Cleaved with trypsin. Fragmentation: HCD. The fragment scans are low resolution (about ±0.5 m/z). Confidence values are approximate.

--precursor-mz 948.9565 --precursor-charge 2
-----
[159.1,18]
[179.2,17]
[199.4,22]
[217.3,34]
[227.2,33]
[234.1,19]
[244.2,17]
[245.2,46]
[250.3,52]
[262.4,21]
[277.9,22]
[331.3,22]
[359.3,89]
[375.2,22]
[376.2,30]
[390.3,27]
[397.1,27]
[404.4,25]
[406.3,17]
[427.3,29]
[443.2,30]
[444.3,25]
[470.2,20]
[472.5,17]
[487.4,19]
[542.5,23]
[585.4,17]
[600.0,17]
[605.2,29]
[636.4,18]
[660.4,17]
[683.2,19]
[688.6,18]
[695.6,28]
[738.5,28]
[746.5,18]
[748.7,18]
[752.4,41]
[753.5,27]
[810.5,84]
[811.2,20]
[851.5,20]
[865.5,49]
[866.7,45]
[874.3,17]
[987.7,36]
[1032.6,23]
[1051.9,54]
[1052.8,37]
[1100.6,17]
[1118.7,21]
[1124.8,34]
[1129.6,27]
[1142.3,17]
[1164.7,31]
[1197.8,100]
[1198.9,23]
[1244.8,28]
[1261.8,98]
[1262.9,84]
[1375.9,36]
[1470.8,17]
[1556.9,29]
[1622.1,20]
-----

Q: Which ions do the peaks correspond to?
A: 159.1 imm(W); 250.3 a2; 375.2 b3; 390.3 y4; 636.4 b5; 688.6 y12^2; 752.4 y7; 810.5 y14^2; 865.5 y8; 1032.6 b8; 1051.9 y9; 1052.8 y9 M+1; 1164.7 y10; 1244.8 y11-17; 1261.8 y11; 1262.9 y11 M+1; 1375.9 y12

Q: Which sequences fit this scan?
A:
1. NYPFNPLWIM(ox)SQSGAR (99%)

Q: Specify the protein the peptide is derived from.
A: DNA-directed RNA polymerase subunit beta' (rpoC, Q9RVW0), residues 1032 to 1047.

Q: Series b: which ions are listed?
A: b3, b5 and b8.

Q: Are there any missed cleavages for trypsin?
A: There are none.

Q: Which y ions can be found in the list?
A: y4, y7, y8, y9, y10, y11, y12 and y14.